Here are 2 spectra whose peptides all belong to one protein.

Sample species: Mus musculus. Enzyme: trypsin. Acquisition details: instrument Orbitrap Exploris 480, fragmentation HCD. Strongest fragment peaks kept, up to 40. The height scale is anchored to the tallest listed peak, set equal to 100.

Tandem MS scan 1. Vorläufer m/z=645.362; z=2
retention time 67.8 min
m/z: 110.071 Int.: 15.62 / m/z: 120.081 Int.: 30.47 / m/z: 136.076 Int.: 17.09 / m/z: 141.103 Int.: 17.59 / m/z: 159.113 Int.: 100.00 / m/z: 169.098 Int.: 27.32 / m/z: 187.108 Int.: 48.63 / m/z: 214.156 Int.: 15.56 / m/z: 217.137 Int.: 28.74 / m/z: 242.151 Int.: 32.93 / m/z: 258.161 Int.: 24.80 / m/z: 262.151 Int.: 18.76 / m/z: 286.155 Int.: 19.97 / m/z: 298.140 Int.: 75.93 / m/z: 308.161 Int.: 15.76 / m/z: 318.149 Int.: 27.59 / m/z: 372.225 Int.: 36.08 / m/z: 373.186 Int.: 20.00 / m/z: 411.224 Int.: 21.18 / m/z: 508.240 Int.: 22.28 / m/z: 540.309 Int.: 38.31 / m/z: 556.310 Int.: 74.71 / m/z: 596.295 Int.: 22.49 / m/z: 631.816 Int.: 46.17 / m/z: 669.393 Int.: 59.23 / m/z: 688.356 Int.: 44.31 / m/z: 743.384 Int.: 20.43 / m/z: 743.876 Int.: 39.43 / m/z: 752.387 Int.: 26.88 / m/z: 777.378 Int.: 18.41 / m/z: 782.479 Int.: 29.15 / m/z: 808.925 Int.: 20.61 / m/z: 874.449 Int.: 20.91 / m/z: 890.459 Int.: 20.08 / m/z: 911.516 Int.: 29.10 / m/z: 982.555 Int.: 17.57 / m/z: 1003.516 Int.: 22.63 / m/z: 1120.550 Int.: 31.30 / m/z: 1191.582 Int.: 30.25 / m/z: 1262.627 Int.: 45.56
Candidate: (-17.03)-QVPAEILPSPQK
P(correct): 99%
Ion assignments:
- int(PAE), 298.140
- y5, 556.310
- y6, 669.393
- y10²⁺, 540.309
- y3, 372.225
- y7, 782.479
- y8, 911.516
- b5, 508.240
- int(PAEI), 411.224
- y9, 982.555
- b3, 308.161
Probably co-isolated: SVMLQIAATELEKEESR, charge 3, m/z 645.34; its peaks: b2 187.108, y2 262.151, b3 318.149, y6 777.378, y7 890.459, y9 1120.550, y10 1191.582, y11 1262.627

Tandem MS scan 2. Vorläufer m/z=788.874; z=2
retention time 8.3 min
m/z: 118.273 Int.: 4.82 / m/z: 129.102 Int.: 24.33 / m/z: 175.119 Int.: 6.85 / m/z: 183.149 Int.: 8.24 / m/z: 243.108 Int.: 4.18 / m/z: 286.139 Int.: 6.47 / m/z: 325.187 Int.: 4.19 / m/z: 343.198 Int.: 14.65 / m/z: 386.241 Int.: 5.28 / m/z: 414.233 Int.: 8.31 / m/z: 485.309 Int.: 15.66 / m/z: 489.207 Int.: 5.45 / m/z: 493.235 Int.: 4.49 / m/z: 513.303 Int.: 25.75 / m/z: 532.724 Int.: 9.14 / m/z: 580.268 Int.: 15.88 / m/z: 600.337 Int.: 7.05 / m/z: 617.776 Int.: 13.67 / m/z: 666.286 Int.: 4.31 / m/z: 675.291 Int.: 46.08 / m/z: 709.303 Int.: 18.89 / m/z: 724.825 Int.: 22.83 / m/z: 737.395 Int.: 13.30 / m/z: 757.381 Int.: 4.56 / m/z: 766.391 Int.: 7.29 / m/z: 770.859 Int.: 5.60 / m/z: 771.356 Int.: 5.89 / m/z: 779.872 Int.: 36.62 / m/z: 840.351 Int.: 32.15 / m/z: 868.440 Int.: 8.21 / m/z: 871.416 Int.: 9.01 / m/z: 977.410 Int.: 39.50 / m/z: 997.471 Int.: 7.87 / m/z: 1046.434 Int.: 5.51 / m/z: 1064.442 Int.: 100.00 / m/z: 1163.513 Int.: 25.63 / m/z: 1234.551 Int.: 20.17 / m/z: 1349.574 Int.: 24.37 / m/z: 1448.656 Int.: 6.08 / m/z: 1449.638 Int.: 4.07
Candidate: KVDAVSHMESSGSSR
P(correct): 99%
Ion assignments:
- y10, 1064.442
- y13²⁺, 675.291
- y9, 977.410
- precursor-H2O²⁺, 779.872
- y8, 840.351
- b5, 513.303
- y11, 1163.513
- y13, 1349.574
- y14²⁺, 724.825
- y12, 1234.551
- y6, 580.268
- a5, 485.309
- b3, 343.198
- y12²⁺, 617.776
- b7, 737.395
- y10²⁺, 532.724
- b4, 414.233
- b8, 868.440
- b9, 997.471
- b6, 600.337
- y1, 175.119
- int(VDA), 286.139
- y14, 1448.656
- y10-H2O, 1046.434
- y9²⁺, 489.207
- a4, 386.241
- y5, 493.235
- y13-H2O²⁺, 666.286
- b3-H2O, 325.187

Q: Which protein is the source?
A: Nascent polypeptide-associated complex subunit alpha, muscle-specific form (Naca, P70670).